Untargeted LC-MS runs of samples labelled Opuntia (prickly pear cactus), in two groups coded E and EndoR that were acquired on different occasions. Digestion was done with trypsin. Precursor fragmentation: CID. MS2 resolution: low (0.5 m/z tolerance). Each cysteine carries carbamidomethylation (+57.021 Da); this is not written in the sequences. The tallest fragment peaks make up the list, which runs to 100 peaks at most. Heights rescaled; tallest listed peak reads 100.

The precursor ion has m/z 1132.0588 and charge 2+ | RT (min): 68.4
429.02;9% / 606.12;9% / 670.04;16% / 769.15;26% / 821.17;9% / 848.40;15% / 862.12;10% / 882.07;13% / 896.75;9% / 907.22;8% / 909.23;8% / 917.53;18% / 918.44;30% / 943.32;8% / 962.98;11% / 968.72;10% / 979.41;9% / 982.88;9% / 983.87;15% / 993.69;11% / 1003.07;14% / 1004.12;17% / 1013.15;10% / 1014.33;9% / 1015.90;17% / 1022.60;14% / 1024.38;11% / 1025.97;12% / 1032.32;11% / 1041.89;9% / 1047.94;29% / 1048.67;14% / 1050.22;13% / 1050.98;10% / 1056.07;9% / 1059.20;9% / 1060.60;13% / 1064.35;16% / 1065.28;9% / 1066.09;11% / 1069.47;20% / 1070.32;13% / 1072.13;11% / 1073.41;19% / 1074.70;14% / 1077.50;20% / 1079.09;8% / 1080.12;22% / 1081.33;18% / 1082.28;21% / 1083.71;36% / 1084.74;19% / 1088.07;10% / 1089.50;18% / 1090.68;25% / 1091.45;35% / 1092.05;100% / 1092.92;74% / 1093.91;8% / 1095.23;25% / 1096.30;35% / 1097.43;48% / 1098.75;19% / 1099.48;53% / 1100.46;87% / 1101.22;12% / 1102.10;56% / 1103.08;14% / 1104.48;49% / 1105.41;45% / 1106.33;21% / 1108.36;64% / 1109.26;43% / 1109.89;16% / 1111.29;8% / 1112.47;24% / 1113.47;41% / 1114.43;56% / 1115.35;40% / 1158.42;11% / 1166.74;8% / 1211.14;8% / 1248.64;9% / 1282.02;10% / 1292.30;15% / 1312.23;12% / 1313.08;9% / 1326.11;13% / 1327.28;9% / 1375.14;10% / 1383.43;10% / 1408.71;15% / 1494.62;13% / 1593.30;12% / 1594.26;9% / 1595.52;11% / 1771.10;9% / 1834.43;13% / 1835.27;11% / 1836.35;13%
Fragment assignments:
| m/z | ion |
|---|---|
| 1096.30 | y20²⁺ |
| 429.02 | b4 |
| 1494.62 | b14 |
Interpretation: APPYPGQDSLQQVIVFGDM[Oxidation]GK (50%); LNPSSATCSLAAASASTSASPRR (15%); anything else (35%)
More than one peptide fits the precursor and some of the fragments.
Observed mass: 2262.103 Da